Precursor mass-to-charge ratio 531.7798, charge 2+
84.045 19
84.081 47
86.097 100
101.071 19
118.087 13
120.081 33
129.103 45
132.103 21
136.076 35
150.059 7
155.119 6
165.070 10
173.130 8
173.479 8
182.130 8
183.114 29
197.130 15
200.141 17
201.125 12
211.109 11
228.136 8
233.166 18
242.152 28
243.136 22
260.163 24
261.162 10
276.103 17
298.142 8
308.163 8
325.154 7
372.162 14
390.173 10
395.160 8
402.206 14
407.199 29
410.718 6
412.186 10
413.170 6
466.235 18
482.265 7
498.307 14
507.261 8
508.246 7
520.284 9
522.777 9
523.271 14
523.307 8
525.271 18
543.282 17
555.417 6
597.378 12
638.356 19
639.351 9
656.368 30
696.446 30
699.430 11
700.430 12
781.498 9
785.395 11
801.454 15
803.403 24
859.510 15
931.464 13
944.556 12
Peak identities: 84.045 (imm Q-NH3); 86.097 (imm L/I); 101.071 (a1); 132.103 (y1); 173.130 (internal SL-CO); 183.114 (internal SL-H2O); 200.141 (a2); 201.125 (internal SL); 211.109 (b2-NH3); 228.136 (b2); 242.152 (y2-H2O); 243.136 (y2-NH3); 260.163 (y2); 276.103 (internal M(+15.99)Q); 325.154 (b3-H2O); 390.173 (y3-NH3); 407.199 (y3); 412.186 (b4-H2O); 413.170 (b4-NH3); 520.284 (y4); 522.777 (precursor-H2O^2); 523.271 (precursor-NH3^2); 525.271 (b5-H2O); 543.282 (b5); 638.356 (b6-H2O); 656.368 (b6); 785.395 (b7-H2O); 803.403 (b7); 931.464 (b8)
Sequence: QVDSLIM(+15.99)QI
Probability correct: 99%
Mods: oxidation on M7; Molecular formula: C45H79N11O16S; Mass error: +2.2 ppm; Matched intensity: 53%; Source protein: Charged multivesicular body protein 1a (CHMP1A, Q9HD42); Location: 145-153; Taxon: Homo sapiens

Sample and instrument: Derived from Homo sapiens. The sample: run type: fraction series; strain: SK-N-MC expressing HLA-A*02:01; material: cells; health: Ewing sarcoma; treatment: interferon gamma; dose: 100 IU/mL; time: 24 h; extract: HLA class I peptides (bb7.2 immunoprecipitation); fraction: 9. No protease step here; the peptides were measured undigested. Acquired on Orbitrap Fusion with HCD.